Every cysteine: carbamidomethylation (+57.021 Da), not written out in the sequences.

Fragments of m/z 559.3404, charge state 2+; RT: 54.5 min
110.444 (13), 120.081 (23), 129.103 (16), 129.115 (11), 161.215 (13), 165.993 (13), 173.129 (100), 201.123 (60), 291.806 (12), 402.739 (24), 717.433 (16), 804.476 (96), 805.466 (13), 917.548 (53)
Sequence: SLLSGFLKPR 0.80
Measured neutral mass: 1116.666 Da
Fragment assignments: [(173.129, "a2"), (804.476, "y7"), (201.123, "b2"), (917.548, "y8"), (402.739, "y7++"), (120.081, "imm(F)"), (717.433, "y6"), (129.115, "imm(R)")]

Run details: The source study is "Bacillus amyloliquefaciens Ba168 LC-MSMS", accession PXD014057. Organism(s): Bacillus amyloliquefaciens. Conditions of this sample: strain: Ba168 (CGMCC 6462); material: culture supernatant proteins; medium: inorganic nitrogen medium (glucose, ammonium sulfate); time: 72 h; extract: ammonium sulfate precipitate, tryptic digest. Proteins were digested with trypsin. Data were collected on Q Exactive.